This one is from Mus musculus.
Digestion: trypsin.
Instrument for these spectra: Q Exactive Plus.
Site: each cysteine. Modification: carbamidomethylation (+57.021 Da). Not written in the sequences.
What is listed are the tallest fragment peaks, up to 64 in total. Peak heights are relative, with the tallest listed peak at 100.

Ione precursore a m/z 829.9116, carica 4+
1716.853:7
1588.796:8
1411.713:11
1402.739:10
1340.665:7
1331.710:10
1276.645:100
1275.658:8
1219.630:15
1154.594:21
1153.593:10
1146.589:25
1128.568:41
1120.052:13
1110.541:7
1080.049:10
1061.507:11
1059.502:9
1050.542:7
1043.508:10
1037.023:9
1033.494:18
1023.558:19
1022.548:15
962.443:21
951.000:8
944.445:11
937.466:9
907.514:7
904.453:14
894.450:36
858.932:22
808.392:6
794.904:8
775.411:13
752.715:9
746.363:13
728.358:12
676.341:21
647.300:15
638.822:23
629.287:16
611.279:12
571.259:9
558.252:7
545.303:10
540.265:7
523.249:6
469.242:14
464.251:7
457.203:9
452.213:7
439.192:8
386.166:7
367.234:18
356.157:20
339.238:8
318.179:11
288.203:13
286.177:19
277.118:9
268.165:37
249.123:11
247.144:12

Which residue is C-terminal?
Arginine (R).

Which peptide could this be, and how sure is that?
- SGASTATAVTDVPSGNLAGAGEAGKLEEVMQELR	very strong

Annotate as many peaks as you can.
y22^2 at 1128.568, y17^2 at 894.450, y9 at 1146.589, y16^2 at 858.932, b11 at 962.443, y5 at 676.341, int. PSGN at 356.157, y8 at 1033.494, b8-H2O at 629.287, b8 at 647.300, int. PSGNL at 469.242, y7 at 904.453, b9 at 746.363, y22-NH3^2 at 1120.052, y6 at 775.411, y2 at 288.203, b9-H2O at 728.358, b12 at 1061.507, y4 at 545.303, y21^2 at 1080.049, y12 at 1402.739, b12-H2O at 1043.508, y11 at 1331.710, b6-H2O at 457.203, y22^3 at 752.715, y14^2 at 794.904, y18^2 at 951.000, y14 at 1588.796, b5-H2O at 386.166, y16 at 1716.853, b7-H2O at 558.252

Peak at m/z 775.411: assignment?
What appears at m/z 775.411 is y6, namely the last 6 residues (VMQELR), charge 1+.

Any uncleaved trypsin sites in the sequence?
The missed-cleavage count is 1, with no cut after K25.

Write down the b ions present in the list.
b8, b9, b11 and b12.

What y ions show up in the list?
y2, y4, y5, y6, y7, y8, y9, y11, y12, y14, y16, y17, y18, y21 and y22.